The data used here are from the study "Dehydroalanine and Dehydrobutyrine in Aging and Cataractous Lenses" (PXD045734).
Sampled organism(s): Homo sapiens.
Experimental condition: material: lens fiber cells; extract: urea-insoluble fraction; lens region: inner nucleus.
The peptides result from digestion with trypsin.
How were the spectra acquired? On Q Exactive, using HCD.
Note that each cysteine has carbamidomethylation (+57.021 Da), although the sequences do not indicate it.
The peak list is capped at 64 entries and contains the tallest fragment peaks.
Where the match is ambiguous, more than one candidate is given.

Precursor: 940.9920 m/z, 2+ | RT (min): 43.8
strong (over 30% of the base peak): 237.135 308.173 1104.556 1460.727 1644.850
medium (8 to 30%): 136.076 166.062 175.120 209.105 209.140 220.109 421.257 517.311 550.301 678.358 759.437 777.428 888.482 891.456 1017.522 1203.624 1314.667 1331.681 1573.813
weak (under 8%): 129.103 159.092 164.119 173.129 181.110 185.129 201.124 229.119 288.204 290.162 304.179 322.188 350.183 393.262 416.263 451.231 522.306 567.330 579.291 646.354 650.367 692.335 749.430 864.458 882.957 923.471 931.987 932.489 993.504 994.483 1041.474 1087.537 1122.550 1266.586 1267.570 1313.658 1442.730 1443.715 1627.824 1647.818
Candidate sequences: {"VHALEQVSQ[Deamidated]ELETQLR": 0.99}
Modifications: deamidation on Q9
Chemical formula: C80H133N23O29
Monoisotopic mass: 1879.9640 Da
Cleavages seen: 15 of 15
From protein: Phakinin (BFSP2, Q13515)
Position in protein: 122-137
Precursor neutral mass: 1879.969 Da
Fragment matches: {"y1": 175.120, "int(HA-CO)": 181.110, "int(AL)": 185.129, "int(HA)": 209.105, "a2": 209.140, "b2": 237.135, "y2": 288.204, "b3-H2O": 290.162, "b3": 308.173, "int(HAL)": 322.188, "a4": 393.262, "y3": 416.263, "b4": 421.257, "int(HALE)": 451.231, "y4": 517.311, "a5": 522.306, "b5": 550.301, "y5": 646.354, "a6": 650.367, "b6": 678.358, "a7": 749.430, "y6": 759.437, "b7": 777.428, "b8": 864.458, "y7": 888.482, "y15(2+)": 891.456, "parent-H2O(2+)": 931.987, "parent-H2O(2+) M+1": 932.489, "b9": 993.504, "y8": 1017.522, "y9-NH3": 1087.537, "y9": 1104.556, "b10": 1122.550, "y10": 1203.624, "y11-NH3": 1314.667, "y11": 1331.681, "y12": 1460.727, "y13": 1573.813, "y14-NH3": 1627.824, "y14": 1644.850}